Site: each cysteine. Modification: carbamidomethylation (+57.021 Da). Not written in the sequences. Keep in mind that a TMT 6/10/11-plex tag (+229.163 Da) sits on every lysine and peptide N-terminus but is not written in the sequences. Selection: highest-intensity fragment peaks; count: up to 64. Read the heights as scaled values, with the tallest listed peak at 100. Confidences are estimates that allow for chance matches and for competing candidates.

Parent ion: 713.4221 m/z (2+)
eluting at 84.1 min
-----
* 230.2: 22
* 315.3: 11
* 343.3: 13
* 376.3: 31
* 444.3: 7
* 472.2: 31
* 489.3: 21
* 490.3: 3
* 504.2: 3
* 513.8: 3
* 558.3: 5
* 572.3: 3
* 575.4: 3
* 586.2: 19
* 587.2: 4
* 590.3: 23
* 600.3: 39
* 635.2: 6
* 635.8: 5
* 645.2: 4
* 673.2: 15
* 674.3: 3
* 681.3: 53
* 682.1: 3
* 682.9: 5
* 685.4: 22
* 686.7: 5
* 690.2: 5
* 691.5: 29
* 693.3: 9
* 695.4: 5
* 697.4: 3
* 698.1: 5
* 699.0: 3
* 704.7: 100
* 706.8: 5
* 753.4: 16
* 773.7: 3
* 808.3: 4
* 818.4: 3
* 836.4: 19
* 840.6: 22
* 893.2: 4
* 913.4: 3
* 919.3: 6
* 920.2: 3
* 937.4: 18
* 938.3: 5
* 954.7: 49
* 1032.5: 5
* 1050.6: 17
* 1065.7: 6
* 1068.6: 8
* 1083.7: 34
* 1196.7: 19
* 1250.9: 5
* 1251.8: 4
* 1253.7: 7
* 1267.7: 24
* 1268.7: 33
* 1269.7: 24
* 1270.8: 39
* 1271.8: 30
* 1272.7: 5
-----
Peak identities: 376.3 is y1 +K; 489.3 is y2 +L; 590.3 is y3 +T; 753.4 is y4 +Y; 840.6 is y5 +S; 954.7 is y6 +N; 1083.7 is y7 +E; 343.3 is b1 +L; 472.2 is b2 +E; 586.2 is b3 +N; 673.2 is b4 +S; 836.4 is b5 +Y; 937.4 is b6 +T; 1050.6 is b7 +L; 572.3 is y3-H2O; 818.4 is b5-H2O; 919.3 is b6-H2O; 1032.5 is b7-H2O; 315.3 is a1; 444.3 is a2; 558.3 is a3; 704.7 is parent-H2O^2+; 490.3 is y2 13C; 587.2 is b3 13C; 674.3 is b4 13C; 920.2 is b6-H2O 13C; 938.3 is b6 13C
Peptide call: LENSYTLK (high, 99%)
Elemental formula: C59[13C]8H110N12[15N]2O19 | Monoisotopic mass: 1424.8281 Da | Mass error: +1.1 ppm | Share of listed intensity explained: 52% | Cleavages seen: 7 of 7 | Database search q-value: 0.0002 | From protein: non-specific serine/threonine protein kinase (PAPYR_10385, A0ABQ8UBR8) | Protein positions: 847-854 | Species: Paratrimastix pyriformis | Measured neutral mass: 1424.830 Da

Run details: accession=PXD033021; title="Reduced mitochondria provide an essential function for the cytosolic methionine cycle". The sample originates from Paratrimastix pyriformis. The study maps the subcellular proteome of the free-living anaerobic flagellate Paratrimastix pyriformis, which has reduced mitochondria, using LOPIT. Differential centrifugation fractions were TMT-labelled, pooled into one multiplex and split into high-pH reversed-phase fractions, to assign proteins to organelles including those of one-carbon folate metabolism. Experimental condition: material: cells; tmt channels: differential centrifugation subcellular fractions (LOPIT). Enzyme used for proteolysis: trypsin. Setup: Orbitrap Fusion, CID. The fragment scans are low resolution (about ±0.5 m/z).